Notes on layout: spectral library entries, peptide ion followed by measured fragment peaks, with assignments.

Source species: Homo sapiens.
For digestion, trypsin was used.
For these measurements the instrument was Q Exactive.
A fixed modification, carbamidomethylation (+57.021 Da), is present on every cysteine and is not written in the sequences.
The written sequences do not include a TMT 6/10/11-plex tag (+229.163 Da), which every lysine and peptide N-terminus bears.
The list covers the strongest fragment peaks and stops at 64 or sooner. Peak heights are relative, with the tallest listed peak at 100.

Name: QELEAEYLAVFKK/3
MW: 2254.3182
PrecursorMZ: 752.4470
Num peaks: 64
102.051 6
110.071 18
120.076 5
136.076 19 immonium Y
175.112 12
176.152 7
178.243 5
184.106 5
188.160 6
197.129 6
212.103 23
229.118 5
230.170 62 cleaved tag
241.140 8
254.113 5
280.165 5
288.203 20
309.156 23
325.187 12
330.235 7 a1
333.217 5
344.213 18
357.195 5
358.229 9 b1
376.276 21 y1
385.208 5
394.245 21
422.240 10
453.278 15
459.275 6 a2
481.272 68
487.272 18 b2
566.362 7
582.402 5 y6^2
594.357 73
600.353 6 b3
682.867 5
689.404 14
693.425 39
701.409 6
716.429 5
723.480 5
729.397 14 b4
733.535 8 y2
794.472 10
800.433 7 b5
803.464 12
822.468 100
880.604 17 y3
900.517 67
907.549 5
929.478 18 b6
935.553 12
979.669 11 y4
1013.599 7
1049.601 7
1050.711 10 y5
1092.544 9 b7
1127.638 7
1164.799 6
1224.697 19
1321.746 27
2082.206 5
2099.207 29
Confidence in the match: 99%

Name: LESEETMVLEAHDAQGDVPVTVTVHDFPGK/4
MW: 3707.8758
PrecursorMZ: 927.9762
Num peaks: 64
104.052 10 immonium M
110.071 79 immonium H
169.133 18 int. VP-CO
173.128 7 int. VT-CO
181.108 10 int. AH-CO
197.128 12 int. VP
201.123 7 int. VT
209.103 7 int. AH
230.170 35 cleaved tag
235.083 4
237.134 4 int. VH
243.134 6 int. LE
253.093 45 int. HD
280.165 19 int. PVT-H2O
284.160 6
298.176 12 int. PVT
301.115 5 int. QGD
306.120 4
315.259 6 a1
324.130 15 int. AHD
343.254 9 b1
352.161 7 int. VHD
376.276 18 y1
379.234 5
382.151 10
400.161 7 int. HDF
433.297 12 y2
452.188 4 int. HDAQ
472.297 13 b2
480.282 6
530.350 100 y3
559.330 7 b3
624.238 12
677.418 59 y4
688.372 14 b4
695.275 6
723.307 6
789.421 5 a5
792.445 27 y5
817.414 28 b5
874.436 5
890.466 6 a6
900.451 27 b6-H2O
918.463 56 b6
937.402 5
956.962 6 b15^2
1021.504 6 a7
1028.572 5 y7
1031.492 17 b7-H2O
1049.502 51 b7
1120.575 4 a8
1129.620 6 y8
1148.571 42 b8
1261.655 13 b9
1390.696 10 b10
1461.734 6 b11
1598.797 4 b12
1713.823 22 b13
1784.861 8 b14
1913.921 13
2067.952 10 b17-NH3
2084.966 36 b17
2156.038 6 a18
2184.034 10 b18
Confidence in the match: 99%

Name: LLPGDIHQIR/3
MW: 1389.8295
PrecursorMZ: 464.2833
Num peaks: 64
110.071 100 immonium H
111.069 4
116.066 5
120.076 6
132.135 3
155.074 4
155.093 9
158.092 13 y1-NH3
166.061 9
175.119 34 y1
176.160 10
178.247 9
188.159 6
196.144 6
214.155 6
223.155 4 int. IH-CO
230.170 69 cleaved tag
234.124 3
248.114 3
248.181 4
249.098 7
251.150 10 int. IH
259.645 9
266.125 17 int. HQ
270.108 15 int. PGD
271.177 3 y2-NH3
273.212 3
288.203 17 y2
301.207 4
315.259 32 a1
317.202 4
333.706 3 y5^2
342.270 3
343.254 94 b1
344.171 3
349.243 5
355.197 3
358.228 3
361.198 5
376.275 3
377.238 9
379.209 8 int. IHQ
381.224 8
398.250 6 y3-H2O
416.261 55 y3
428.343 13 a2
436.275 9
447.222 4
456.338 88 b2
471.312 3
518.283 3
532.310 3
536.293 7 y4-NH3
553.320 87 y4
560.305 5
563.304 3
610.412 10 b4
653.453 5
666.403 12 y5
725.438 61 b5
781.428 4 y6
838.451 9 y7
838.527 4 b6
935.502 10 y8
Confidence in the match: 99%